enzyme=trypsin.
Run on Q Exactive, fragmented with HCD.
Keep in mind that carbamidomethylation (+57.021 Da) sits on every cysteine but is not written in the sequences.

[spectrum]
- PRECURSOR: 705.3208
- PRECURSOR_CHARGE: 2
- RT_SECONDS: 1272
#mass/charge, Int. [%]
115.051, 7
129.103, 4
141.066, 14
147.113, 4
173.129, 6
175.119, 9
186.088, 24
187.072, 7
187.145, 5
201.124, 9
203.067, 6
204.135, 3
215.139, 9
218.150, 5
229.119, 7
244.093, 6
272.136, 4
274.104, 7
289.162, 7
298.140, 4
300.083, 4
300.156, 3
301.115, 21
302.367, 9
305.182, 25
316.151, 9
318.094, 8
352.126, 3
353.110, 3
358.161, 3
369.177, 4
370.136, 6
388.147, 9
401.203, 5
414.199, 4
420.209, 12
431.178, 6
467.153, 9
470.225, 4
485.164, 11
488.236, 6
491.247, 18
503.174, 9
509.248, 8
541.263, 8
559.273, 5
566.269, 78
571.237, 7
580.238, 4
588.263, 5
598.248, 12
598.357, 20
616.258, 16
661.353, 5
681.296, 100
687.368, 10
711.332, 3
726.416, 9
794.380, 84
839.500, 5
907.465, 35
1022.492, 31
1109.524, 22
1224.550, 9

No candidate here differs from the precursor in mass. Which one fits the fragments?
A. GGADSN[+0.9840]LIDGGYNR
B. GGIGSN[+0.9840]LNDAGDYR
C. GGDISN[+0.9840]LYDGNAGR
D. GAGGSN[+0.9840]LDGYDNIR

It's A: GGADSN[+0.9840]LIDGGYNR.

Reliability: 99%
What each peak is: 175.119: y1; 289.162: y2; 509.248: y4; 566.269: y5; 681.296: y6; 794.380: y7; 907.465: y8; 1022.492: y9; 1109.524: y10; 1224.550: y11; 115.051: b2; 186.088: b3; 301.115: b4; 388.147: b5; 503.174: b6; 616.258: b7; 272.136: y2-NH3; 370.136: b5-H2O; 485.164: b6-H2O; 598.248: b7-H2O; 711.332: b8-H2O; 588.263: a7; 187.072: internal-AD; 201.124: internal-N[+0.9840]L-CO; 203.067: internal-DS; 229.119: internal-N[+0.9840]L; 244.093: internal-GAD; 274.104: internal-ADS; 298.140: internal-SN[+0.9840]L-H2O; 300.083: internal-DSN[+0.9840]-H2O; 316.151: internal-SN[+0.9840]L; 318.094: internal-DSN[+0.9840]; 431.178: internal-DSN[+0.9840]L